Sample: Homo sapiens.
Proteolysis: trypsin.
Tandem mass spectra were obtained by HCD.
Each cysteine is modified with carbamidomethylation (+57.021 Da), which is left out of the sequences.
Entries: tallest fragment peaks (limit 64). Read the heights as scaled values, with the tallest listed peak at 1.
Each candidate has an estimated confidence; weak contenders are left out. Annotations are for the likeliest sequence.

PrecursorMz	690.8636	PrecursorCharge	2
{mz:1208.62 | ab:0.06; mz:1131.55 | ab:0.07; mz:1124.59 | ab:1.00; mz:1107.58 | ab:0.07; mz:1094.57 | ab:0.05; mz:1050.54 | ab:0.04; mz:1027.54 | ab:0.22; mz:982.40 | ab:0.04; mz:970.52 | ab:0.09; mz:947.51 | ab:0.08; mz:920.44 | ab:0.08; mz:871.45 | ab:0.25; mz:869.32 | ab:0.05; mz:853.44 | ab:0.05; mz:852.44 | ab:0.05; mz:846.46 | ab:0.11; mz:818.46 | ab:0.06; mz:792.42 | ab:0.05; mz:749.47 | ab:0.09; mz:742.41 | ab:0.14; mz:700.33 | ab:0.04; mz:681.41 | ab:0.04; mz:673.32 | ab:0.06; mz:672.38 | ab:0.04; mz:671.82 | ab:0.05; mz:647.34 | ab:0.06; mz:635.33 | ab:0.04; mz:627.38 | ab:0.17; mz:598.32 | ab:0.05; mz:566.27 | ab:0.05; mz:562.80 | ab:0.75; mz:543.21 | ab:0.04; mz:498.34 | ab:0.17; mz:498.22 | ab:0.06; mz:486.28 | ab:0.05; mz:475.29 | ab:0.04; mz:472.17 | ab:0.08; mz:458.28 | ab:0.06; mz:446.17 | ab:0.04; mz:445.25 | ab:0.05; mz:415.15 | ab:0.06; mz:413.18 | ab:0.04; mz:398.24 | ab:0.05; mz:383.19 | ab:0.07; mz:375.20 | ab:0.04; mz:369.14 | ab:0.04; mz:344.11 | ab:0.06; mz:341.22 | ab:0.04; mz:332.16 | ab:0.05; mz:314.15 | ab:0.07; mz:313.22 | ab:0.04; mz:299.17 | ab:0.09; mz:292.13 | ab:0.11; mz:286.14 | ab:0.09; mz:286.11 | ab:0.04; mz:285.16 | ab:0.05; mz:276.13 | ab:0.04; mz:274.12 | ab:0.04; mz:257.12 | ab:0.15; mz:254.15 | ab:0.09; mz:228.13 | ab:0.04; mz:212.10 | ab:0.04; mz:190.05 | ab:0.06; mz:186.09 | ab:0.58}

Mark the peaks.
y4 498.34
y5 627.38
y6 742.41
y7 871.45
y8 970.52
y9 1027.54
y10 1124.59
y10++ 562.80
y11++ 598.32
b2 186.09
b3 257.12
y7-H2O 853.44
y10-NH3 1107.58
int. PGV 254.15
int. GVE 286.14
int. PGVE 383.19
int. PGVED 498.22

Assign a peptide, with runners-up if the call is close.
[+43.0058]-AAAPGVEDEPLLR, near certain